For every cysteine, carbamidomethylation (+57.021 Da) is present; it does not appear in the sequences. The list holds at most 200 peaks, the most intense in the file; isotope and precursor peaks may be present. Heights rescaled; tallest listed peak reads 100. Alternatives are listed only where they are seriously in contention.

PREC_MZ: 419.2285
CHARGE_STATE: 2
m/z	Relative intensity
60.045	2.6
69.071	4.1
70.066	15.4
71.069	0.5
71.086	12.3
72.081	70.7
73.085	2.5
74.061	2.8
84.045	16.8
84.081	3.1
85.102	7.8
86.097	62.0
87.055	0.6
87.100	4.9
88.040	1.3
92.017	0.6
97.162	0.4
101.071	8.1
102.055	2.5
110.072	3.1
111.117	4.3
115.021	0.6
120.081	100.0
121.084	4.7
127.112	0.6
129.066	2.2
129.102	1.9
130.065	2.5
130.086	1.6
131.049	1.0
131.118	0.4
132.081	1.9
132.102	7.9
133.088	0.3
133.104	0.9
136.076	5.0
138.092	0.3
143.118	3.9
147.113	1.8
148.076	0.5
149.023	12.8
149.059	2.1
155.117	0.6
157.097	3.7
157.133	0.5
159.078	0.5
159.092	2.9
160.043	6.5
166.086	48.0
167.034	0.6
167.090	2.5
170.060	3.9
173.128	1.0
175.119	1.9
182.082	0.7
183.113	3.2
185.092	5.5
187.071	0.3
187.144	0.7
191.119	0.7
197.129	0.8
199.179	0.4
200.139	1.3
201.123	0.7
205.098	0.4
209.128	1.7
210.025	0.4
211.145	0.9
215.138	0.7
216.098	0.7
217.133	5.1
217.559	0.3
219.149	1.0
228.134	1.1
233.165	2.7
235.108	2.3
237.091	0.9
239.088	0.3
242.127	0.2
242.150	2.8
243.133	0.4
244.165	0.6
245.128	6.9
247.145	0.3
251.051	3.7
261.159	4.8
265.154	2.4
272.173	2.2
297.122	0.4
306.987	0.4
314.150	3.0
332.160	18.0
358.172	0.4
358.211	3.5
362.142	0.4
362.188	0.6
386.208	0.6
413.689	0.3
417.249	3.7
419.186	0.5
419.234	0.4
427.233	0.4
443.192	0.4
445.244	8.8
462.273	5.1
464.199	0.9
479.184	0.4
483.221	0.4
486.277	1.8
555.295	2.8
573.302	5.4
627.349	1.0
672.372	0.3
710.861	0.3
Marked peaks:
- y1, 166.086
- y2, 265.154
- b2, 185.092
- b3, 332.160
- b4, 445.244
- b5, 573.302
- b6, 672.372
- y1-H2O, 148.076
- y2-H2O, 247.145
- b3-H2O, 314.150
- b4-H2O, 427.233
- b5-H2O, 555.295
- a1, 60.045
- a2, 157.097
- a4, 417.249
- int QV-CO, 200.139
- int PF-CO, 217.133
- int QV, 228.134
- int FL-CO, 233.165
- int LQ, 242.150
- int PF, 245.128
- int FL, 261.159
- int PFL, 358.211
- imm. P, 70.066
- imm. V, 72.081
- imm. Q-NH3, 84.045
- imm. L/I, 86.097
- imm. Q, 101.071
- imm. F, 120.081
- imm. P isotope, 71.069
- imm. V isotope, 73.085
- imm. L/I isotope, 87.100
- imm. F isotope, 121.084
- y1 isotope, 167.090
Putative peptide: SPFLQVF (confidence 95%)
Chemical formula: C42H60N8O10 | Precursor mass error: -0.9 ppm | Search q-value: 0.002 | Measured neutral mass: 836.442 Da | Cleavage: one end was not made by the enzyme | Order taken from the database: S1-P2

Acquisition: The sample was taken from Mus musculus. Conditions of this sample: strain: NOD; material: pancreatic islets. The proteins underwent trypsin digestion. Acquisition instrument: timsTOF. Fragment m/z values are singly charged equivalents where a charge could be assigned, and as recorded otherwise.